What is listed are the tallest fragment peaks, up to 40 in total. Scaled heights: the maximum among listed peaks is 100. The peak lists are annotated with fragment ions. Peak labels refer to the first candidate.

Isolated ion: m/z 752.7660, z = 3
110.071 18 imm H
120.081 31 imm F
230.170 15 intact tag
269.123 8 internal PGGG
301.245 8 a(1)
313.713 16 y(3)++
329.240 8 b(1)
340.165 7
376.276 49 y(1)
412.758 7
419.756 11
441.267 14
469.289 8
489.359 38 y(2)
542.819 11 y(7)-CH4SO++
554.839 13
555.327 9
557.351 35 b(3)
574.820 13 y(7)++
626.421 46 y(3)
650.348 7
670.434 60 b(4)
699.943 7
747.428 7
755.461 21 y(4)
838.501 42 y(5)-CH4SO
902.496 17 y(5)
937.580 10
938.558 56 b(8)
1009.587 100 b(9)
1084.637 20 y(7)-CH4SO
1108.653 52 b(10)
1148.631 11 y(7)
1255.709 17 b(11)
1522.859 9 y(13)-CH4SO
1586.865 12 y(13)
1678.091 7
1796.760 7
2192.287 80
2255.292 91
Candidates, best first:
  [TMT6plex]-VIDLPGGGAVFVM[Oxidation]EHLK[TMT6plex] (prob. 0.99)
Elemental formula: C98[13C]8H172N22[15N]2O27S
Error: +0.4 ppm
Bonds covered: 12 of 16
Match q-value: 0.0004
Protein: Fructosamine-3-kinase (Fn3k, Q9ER35)
Protein positions: 76-92
Organism: Mus musculus
Precursor neutral mass: 2255.276 Da
Order not shown by the fragments: I2-D3, P5-G8

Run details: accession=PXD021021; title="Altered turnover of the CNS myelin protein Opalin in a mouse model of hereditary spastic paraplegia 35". Organism: Mus musculus. Sample details: material: brain myelin; mixed conditions: wild type and FA2H knockout at 6, 13 and 17 months. For digestion, trypsin was used. The instrument was LTQ Orbitrap Velos. These are deconvoluted peaks, so an ion of higher charge, the precursor included, can appear at its 1+ m/z.